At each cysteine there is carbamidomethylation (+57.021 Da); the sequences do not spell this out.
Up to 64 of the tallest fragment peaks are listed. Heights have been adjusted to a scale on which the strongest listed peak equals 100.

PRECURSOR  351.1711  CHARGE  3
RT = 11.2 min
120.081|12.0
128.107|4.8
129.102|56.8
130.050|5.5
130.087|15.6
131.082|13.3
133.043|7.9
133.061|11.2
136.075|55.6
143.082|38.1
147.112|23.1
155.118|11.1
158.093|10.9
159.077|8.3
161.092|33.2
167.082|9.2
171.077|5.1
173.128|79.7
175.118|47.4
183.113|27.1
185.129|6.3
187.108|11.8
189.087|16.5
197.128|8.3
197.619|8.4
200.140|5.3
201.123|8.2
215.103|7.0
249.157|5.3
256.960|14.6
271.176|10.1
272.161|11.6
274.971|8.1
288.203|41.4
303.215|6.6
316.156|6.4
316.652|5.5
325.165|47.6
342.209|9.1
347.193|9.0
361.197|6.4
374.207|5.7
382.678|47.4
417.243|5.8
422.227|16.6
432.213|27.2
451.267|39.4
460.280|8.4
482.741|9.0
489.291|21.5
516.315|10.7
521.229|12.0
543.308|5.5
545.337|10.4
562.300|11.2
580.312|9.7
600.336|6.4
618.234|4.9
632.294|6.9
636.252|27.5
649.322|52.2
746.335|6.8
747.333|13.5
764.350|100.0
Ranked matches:
1) STVDCWRK (secure)
PTMs: only the fixed ones
Intensity explained: 41%
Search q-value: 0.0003
Peaks accounted for:
120.081|12.0 (unassigned)
128.107|4.8 (unassigned)
129.102|56.8 (y1-H2O)
130.050|5.5 (unassigned)
130.087|15.6 (y1-NH3)
131.082|13.3 (unassigned)
133.043|7.9 (C(cam) immonium)
133.061|11.2 (unassigned)
136.075|55.6 (unassigned)
143.082|38.1 (unassigned)
147.112|23.1 (y1)
155.118|11.1 (unassigned)
158.093|10.9 (unassigned)
159.077|8.3 (unassigned)
161.092|33.2 (a2)
167.082|9.2 (unassigned)
171.077|5.1 (b2-H2O)
173.128|79.7 (unassigned)
175.118|47.4 (unassigned)
183.113|27.1 (unassigned)
185.129|6.3 (unassigned)
187.108|11.8 (unassigned)
189.087|16.5 (b2)
197.128|8.3 (unassigned)
197.619|8.4 (unassigned)
200.140|5.3 (unassigned)
201.123|8.2 (unassigned)
215.103|7.0 (unassigned)
249.157|5.3 (unassigned)
256.960|14.6 (unassigned)
271.176|10.1 (unassigned)
272.161|11.6 (unassigned)
274.971|8.1 (unassigned)
288.203|41.4 (unassigned)
303.215|6.6 (y2)
316.156|6.4 (unassigned)
316.652|5.5 (y4-NH3++)
325.165|47.6 (y4++)
342.209|9.1 (unassigned)
347.193|9.0 (unassigned)
361.197|6.4 (unassigned)
374.207|5.7 (unassigned)
382.678|47.4 (y5++)
417.243|5.8 (unassigned)
422.227|16.6 (unassigned)
432.213|27.2 (y6++)
451.267|39.4 (unassigned)
460.280|8.4 (unassigned)
482.741|9.0 (y7++)
489.291|21.5 (y3)
516.315|10.7 (unassigned)
521.229|12.0 (unassigned)
543.308|5.5 (unassigned)
545.337|10.4 (unassigned)
562.300|11.2 (unassigned)
580.312|9.7 (unassigned)
600.336|6.4 (unassigned)
618.234|4.9 (unassigned)
632.294|6.9 (y4-NH3)
636.252|27.5 (unassigned)
649.322|52.2 (y4)
746.335|6.8 (y5-H2O)
747.333|13.5 (unassigned)
764.350|100.0 (y5)

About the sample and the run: Digestion: trypsin. Mass spectrometer: Q Exactive HF.